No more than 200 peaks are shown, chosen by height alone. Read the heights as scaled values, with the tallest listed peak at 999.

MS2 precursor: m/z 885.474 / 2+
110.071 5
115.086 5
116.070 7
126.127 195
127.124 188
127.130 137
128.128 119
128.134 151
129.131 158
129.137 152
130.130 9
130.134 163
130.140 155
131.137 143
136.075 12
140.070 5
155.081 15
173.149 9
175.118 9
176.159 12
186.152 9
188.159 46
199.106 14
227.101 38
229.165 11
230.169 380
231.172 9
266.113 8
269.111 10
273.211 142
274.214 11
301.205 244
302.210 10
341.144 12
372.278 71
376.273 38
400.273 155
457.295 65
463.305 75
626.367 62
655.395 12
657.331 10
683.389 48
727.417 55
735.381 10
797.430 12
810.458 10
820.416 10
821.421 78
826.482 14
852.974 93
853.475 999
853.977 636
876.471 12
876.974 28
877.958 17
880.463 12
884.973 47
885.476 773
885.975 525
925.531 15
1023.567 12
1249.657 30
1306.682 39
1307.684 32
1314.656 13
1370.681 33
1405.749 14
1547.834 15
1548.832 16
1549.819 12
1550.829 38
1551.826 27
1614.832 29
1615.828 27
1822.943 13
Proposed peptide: (+229.16)-AVGPENM(+15.99)VTYSK(+229.16) (confidence 99%)
Modified residues: a TMT 6/10/11-plex tag on the N-terminus, oxidation on M7 and a TMT 6/10/11-plex tag on K12
Matched intensity: 90%
Bond coverage: 10 of 11
Source protein: OX-2 membrane glycoprotein (Cd200, P04218)
Protein positions: 69-80
Species: Rattus norvegicus
Order not shown by the fragments: P4-E5
Fragment annotation: 126.13 = tag reporter, 127.12 = tag reporter, 127.13 = tag reporter, 128.13 = tag reporter, 128.13 = tag reporter, 129.13 = tag reporter, 129.14 = tag reporter, 130.13 = tag reporter, 130.13 = tag reporter, 130.14 = tag reporter, 131.14 = tag reporter, 136.08 = immonium Y, 230.17 = tag ion, 231.17 = tag ion M+1, 273.21 = a1, 274.21 = a1 M+1, 301.21 = b1, 302.21 = b1 M+1, 341.14 = internal-PEN, 372.28 = a2, 376.27 = y1, 400.27 = b2, 457.30 = b3, 463.31 = y2, 626.37 = y3, 655.40 = a5, 657.33 = y9^2, 683.39 = b5, 727.42 = y4, 735.38 = y11^2, 797.43 = b6, 826.48 = y5, 853.48 = precursor-CH4SO^2, 853.98 = precursor-CH4SO^2 M+1, 876.47 = precursor-H2O^2, 880.46 = b7-CH4SO, 885.48 = precursor^2, 885.98 = precursor^2 M+1, 1023.57 = y7-CH4SO, 1249.66 = y9-CH4SO, 1306.68 = y10-CH4SO, 1307.68 = y10-CH4SO M+1, 1370.68 = y10, 1405.75 = y11-CH4SO

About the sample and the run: Species listed for the study: Mus musculus and Rattus norvegicus. The proteins underwent trypsin digestion. The data come from Q Exactive HF.